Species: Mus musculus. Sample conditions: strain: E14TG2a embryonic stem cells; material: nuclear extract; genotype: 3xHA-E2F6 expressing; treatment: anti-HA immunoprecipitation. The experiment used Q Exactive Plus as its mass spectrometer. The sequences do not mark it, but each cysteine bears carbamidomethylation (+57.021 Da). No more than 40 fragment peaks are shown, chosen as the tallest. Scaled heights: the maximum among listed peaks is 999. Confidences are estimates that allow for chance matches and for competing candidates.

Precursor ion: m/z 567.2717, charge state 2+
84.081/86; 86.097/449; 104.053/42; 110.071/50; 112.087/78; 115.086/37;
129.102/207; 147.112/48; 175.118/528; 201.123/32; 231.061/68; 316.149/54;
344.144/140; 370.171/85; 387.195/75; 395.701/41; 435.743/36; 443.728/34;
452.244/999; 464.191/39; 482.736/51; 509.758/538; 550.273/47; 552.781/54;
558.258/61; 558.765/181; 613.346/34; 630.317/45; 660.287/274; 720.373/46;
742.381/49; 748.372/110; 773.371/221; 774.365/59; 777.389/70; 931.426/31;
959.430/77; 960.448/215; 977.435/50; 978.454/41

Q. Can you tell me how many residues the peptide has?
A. Residue count: 9.

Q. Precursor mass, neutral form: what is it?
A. 1132.529 Da, from (m/z − 1.00728) × 2.

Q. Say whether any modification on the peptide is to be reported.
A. Negative.

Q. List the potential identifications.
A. DDILGRCER
Confidence: almost certain

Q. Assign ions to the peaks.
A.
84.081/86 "n/a"; 86.097/449 "Imm-L/I"; 104.053/42 "n/a"; 110.071/50 "n/a"; 112.087/78 "Imm-R-NH3"; 115.086/37 "n/a";
129.102/207 "n/a"; 147.112/48 "n/a"; 175.118/528 "y1"; 201.123/32 "n/a"; 231.061/68 "b2"; 316.149/54 "a3";
344.144/140 "b3"; 370.171/85 "n/a"; 387.195/75 "n/a"; 395.701/41 "y6++"; 435.743/36 "n/a"; 443.728/34 "y7-NH3++";
452.244/999 "y7++"; 464.191/39 "y3"; 482.736/51 "n/a"; 509.758/538 "y8++"; 550.273/47 "n/a"; 552.781/54 "n/a";
558.258/61 "n/a"; 558.765/181 "n/a"; 613.346/34 "n/a"; 630.317/45 "n/a"; 660.287/274 "y5-NH3"; 720.373/46 "n/a";
742.381/49 "n/a"; 748.372/110 "n/a"; 773.371/221 "y6-NH3"; 774.365/59 "y6-NH3 M+1"; 777.389/70 "n/a"; 931.426/31 "a8";
959.430/77 "b8"; 960.448/215 "n/a"; 977.435/50 "n/a"; 978.454/41 "n/a"

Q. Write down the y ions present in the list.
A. y1, y3, y6, y7 and y8.

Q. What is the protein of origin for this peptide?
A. Serine/threonine-protein kinase PRP4 homolog (Prp4k, Q61136), residues 418 to 426.

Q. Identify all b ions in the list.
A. b2, b3 and b8.